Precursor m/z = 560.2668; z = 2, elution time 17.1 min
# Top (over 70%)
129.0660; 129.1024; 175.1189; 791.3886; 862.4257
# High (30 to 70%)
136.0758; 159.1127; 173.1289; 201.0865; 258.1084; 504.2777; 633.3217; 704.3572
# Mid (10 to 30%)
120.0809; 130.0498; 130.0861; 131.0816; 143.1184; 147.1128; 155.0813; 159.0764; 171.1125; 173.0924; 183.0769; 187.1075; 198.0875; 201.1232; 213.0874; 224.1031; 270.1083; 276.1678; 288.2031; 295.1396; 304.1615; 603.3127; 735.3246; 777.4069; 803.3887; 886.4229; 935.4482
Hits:
1. GAEASAESIER [99%]
PTMs: none
Mass error: -1.2 ppm
From protein: Amino acid transporter heavy chain SLC3A1 (Slc3a1, Q91WV7)
Protein positions: 381-391
Taxon: Mus musculus
Observed mass: 1118.519 Da
Explained peaks: 129.07 (b2+), 131.08 (AS-CO internal), 159.08 (AS internal), 173.09 (AE-CO internal), 173.13 (SI-CO internal), 175.12 (y1+), 183.08 (AE-H2O internal), 201.09 (AE internal), 201.12 (SI internal), 258.11 (b3+), 304.16 (y2+), 504.28 (y4+), 633.32 (y5+), 704.36 (y6+), 791.39 (y7+), 862.43 (y8+)

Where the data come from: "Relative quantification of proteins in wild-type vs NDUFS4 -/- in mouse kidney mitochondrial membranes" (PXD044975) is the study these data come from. The sample comes from Mus musculus. Recorded for this sample: material: kidney mitochondrial membranes; genotype: Ndufs4 knockout (-/-); health: Leigh syndrome model; time: age 4-5 weeks. The peptides result from digestion with trypsin. Spectra from Q Exactive HF, fragmentation method HCD.